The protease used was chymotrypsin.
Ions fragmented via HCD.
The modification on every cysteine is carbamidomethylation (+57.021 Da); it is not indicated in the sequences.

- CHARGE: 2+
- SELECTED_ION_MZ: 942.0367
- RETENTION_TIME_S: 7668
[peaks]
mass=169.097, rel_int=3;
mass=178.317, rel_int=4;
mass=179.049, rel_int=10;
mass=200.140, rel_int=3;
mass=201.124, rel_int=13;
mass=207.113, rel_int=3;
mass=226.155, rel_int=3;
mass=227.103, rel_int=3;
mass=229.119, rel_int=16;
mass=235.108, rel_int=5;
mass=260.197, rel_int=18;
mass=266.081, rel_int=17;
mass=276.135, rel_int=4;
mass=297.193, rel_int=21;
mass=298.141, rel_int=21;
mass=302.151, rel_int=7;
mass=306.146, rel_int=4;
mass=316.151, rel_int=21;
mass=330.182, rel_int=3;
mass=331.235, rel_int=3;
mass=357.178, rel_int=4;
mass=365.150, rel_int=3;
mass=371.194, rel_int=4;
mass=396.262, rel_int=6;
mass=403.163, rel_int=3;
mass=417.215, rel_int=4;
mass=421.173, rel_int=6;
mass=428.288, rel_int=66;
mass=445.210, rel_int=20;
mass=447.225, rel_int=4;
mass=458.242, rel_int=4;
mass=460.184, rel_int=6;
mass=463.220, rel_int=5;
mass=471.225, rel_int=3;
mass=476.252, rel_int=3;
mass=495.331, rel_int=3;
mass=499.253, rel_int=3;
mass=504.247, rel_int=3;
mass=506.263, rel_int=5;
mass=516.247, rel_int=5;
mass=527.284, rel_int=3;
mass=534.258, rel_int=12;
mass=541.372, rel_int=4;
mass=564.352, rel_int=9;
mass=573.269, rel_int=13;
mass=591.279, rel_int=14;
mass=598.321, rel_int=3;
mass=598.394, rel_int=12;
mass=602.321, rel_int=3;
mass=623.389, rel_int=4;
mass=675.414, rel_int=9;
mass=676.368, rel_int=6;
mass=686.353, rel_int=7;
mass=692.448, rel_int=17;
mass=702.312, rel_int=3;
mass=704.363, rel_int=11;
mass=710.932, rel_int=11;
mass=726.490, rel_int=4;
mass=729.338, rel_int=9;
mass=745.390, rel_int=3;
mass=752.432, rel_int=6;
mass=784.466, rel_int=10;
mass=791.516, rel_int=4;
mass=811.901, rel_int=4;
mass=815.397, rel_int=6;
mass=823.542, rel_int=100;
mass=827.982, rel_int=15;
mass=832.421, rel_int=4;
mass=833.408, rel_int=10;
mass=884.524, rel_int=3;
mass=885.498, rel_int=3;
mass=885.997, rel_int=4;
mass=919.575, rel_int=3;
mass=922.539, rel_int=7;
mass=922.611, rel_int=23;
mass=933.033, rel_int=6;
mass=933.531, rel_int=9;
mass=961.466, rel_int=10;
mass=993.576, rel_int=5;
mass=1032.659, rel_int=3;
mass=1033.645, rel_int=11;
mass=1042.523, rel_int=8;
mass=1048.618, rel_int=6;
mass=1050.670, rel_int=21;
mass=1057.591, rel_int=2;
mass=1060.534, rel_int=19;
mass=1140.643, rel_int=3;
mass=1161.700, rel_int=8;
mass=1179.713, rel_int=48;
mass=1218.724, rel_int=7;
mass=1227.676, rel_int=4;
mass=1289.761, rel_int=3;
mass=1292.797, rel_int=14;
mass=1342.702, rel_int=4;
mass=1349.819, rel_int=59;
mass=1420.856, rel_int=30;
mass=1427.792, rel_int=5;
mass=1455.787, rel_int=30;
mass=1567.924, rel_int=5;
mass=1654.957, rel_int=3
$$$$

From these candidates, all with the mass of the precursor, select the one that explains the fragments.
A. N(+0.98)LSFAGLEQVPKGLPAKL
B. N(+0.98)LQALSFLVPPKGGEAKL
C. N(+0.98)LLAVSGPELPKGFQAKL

A, that is, N(+0.98)LSFAGLEQVPKGLPAKL. b and y ion matches: 31 for A, 7 for B and 6 for C.

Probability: 99%
Assignments:
  169.097 internal PA
  200.140 internal AK
  201.124 a2
  207.113 internal SF-CO
  226.155 internal PK
  229.119 b2
  235.108 internal SF
  260.197 y2
  276.135 internal FAG
  297.193 internal PAK
  298.141 b3-H2O
  306.146 internal SFA
  316.151 b3
  331.235 y3
  357.178 internal EQV
  371.194 internal LEQ
  396.262 internal PKGL
  428.288 y4
  445.210 b4-H2O
  463.220 b4
  506.263 a5
  516.247 b5-H2O
  534.258 b5
  541.372 y5
  564.352 internal PKGLPA
  573.269 b6-H2O
  591.279 b6
  598.394 y6
  675.414 y13^2
  676.368 a7
  686.353 b7-H2O
  704.363 b7
  710.932 y14^2
  726.490 y7
  784.466 y15^2
  815.397 b8-H2O
  823.542 y8
  827.982 y16^2
  833.408 b8
  884.524 y17^2
  922.611 y9
  933.033 p-H2O^2
  933.531 p-NH3^2
  961.466 b9
  1033.645 y10-NH3
  1042.523 b10-H2O
  1050.670 y10
  1060.534 b10
  1161.700 y11-H2O
  1179.713 y11
  1292.797 y12
  1342.702 b13
  1349.819 y13
  1420.856 y14
  1427.792 a14
  1455.787 b14
  1567.924 y15
  1654.957 y16